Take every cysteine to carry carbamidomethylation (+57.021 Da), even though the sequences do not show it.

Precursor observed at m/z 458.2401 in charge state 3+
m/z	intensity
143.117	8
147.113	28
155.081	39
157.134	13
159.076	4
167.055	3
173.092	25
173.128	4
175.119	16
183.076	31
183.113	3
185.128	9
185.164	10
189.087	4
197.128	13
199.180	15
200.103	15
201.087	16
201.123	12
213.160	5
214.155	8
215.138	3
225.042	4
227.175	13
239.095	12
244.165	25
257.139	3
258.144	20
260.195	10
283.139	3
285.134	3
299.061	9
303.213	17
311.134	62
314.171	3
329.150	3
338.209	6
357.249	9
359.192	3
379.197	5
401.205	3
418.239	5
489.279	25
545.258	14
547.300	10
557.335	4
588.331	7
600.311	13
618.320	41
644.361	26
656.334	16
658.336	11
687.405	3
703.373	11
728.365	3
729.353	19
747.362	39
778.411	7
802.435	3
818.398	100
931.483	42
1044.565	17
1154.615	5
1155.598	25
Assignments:
147.113  y1 +K
303.213  y2 +R
418.239  y3 +D
489.279  y4 +A
618.320  y5 +E
747.362  y6 +E
818.398  y7 +A
931.483  y8 +L
1044.565  y9 +L
201.087  b2 +EA
600.311  y5-H2O
729.353  y6-H2O
1154.615  y10-H2O
1155.598  y10-NH3
183.076  b2-H2O
311.134  b3-H2O
173.092  a2
157.134  internal LA-CO
185.128  internal LA
199.180  internal LL-CO
200.103  internal AQ
227.175  internal LL
314.171  internal LAE
Matches:
  EAQLLAEEADRK, probability 0.99
Modifications: none
Elemental formula: C57H97N17O22
Mass error: -0.7 ppm
Intensity explained: 61%
Cleavages seen: 10 of 11
Protein match: Tropomyosin isoforms a/b/d/f (lev-11, Q22866)
Taxon: Caenorhabditis elegans
Neutral mass: 1371.698 Da

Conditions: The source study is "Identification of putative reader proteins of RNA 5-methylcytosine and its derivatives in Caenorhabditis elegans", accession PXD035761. The sample was taken from Caenorhabditis elegans. Sample conditions: material: whole worm lysate, RNA bait pulldown; time: gravid adult; medium: NGM plates with E. coli HB101. Protease for the digest: trypsin. The experiment used Q Exactive as its mass spectrometer. Processing: isotope clusters collapsed and converted to charge 1; other peaks left as measured.